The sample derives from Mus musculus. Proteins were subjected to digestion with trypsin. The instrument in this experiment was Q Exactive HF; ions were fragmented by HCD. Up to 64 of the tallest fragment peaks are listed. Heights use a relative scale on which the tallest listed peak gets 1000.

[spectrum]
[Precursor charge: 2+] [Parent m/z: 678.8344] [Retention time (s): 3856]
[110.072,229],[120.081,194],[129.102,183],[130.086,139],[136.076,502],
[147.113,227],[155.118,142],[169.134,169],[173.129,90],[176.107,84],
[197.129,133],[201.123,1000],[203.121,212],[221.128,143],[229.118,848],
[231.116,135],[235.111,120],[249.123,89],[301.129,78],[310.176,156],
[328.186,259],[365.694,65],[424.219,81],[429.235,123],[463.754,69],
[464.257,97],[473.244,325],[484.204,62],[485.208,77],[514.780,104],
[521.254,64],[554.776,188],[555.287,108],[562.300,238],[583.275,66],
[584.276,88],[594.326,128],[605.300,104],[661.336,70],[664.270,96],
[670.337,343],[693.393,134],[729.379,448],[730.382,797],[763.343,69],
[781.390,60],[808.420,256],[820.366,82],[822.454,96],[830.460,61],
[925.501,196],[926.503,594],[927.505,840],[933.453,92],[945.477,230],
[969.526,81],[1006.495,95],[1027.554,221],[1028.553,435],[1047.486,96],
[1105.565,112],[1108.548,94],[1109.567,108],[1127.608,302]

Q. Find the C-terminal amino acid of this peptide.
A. Residue: lysine (K).

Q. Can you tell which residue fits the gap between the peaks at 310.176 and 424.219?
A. The gap comes to 114.043. The residue that fits is asparagine (N), residue mass 114.043.

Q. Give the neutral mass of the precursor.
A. Taking the proton mass 1.00728 off the m/z and then multiplying by 2 gives 1355.654 Da.

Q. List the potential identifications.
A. FTYHDVGLNYK, 0.99

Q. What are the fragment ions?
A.
m/z 147.113: y1
m/z 310.176: y2
m/z 424.219: y3
m/z 594.326: y5
m/z 693.393: y6
m/z 808.420: y7
m/z 945.477: y8
m/z 473.244: y8++
m/z 1108.548: y9
m/z 554.776: y9++
m/z 605.300: y10++
m/z 249.123: b2
m/z 664.270: b5
m/z 763.343: b6
m/z 820.366: b7
m/z 933.453: b8
m/z 1047.486: b9
m/z 129.102: y1-H2O
m/z 130.086: y1-NH3
m/z 231.116: b2-H2O
m/z 221.128: a2
m/z 110.072: imm(H)
m/z 120.081: imm(F)
m/z 136.076: imm(Y)

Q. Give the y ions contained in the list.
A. y1, y2, y3, y5, y6, y7, y8, y9 and y10.

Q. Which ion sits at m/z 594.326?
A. Identity of m/z 594.326: y5 - the last 5 residues (GLNYK), charge 1+.

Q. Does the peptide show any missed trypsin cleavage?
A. Count: 0.

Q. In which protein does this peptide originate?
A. Protein NDRG2 (Ndrg2, Q9QYG0), residues 66 to 76 (not unique: other genes encoding it, 1).